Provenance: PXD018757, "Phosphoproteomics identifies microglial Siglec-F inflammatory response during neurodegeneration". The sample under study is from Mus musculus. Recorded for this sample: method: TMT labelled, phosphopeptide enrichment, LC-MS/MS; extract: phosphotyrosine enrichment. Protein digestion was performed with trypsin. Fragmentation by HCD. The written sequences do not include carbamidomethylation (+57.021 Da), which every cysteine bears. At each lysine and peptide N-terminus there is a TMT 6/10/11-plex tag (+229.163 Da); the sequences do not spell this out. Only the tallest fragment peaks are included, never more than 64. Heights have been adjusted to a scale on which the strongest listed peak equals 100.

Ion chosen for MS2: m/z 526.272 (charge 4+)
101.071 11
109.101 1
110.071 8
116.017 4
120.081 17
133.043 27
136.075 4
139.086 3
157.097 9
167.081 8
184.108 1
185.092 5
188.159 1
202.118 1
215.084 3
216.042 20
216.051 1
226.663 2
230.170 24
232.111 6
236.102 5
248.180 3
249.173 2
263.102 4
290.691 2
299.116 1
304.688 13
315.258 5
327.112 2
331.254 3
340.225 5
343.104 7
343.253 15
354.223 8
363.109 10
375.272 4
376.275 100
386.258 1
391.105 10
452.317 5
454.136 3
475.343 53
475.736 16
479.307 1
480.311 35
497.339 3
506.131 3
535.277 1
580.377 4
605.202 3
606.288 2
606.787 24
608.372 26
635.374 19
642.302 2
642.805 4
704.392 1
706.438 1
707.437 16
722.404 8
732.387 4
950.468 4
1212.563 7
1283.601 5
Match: LHQVY(ph)FDAPSCVK
Est. probability: 0.99
Modifications: phosphorylation on Y5 | Formula: C87[13C]8H147N20[15N]2O27PS | Intensity explained: 88% | Bond coverage: 11 of 12 | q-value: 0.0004 | Source protein: Synaptophysin (Syp, Q62277) | Organism: Mus musculus | Residues the ladder does not order: F6-D7
Peak labels: immonium Q 101.07, immonium H 110.07, immonium F 120.08, immonium C(cam) 133.04, immonium Y 136.08, internal-PS-CO 157.10, internal-PS-H2O 167.08, internal-PS 185.09, immonium Y(ph) 216.04, whole tag 230.17, internal-FD 263.10, b3 2+ 304.69, a1 315.26, internal-VY(ph) 343.10, b1 343.25, b4 2+ 354.22, internal-Y(ph)F-CO 363.11, y1 376.28, internal-Y(ph)F 391.11, a2 452.32, y2 475.34, b5 2+ 475.74, b2 480.31, internal-Y(ph)FD 506.13, a3 580.38, internal-VY(ph)FD 605.20, b7 2+ 606.79, b3 608.37, y3 635.37, b8 2+ 642.30, y4-H2O 704.39, b4 707.44, y4 722.40, b5 950.47, b7 1212.56, b8 1283.60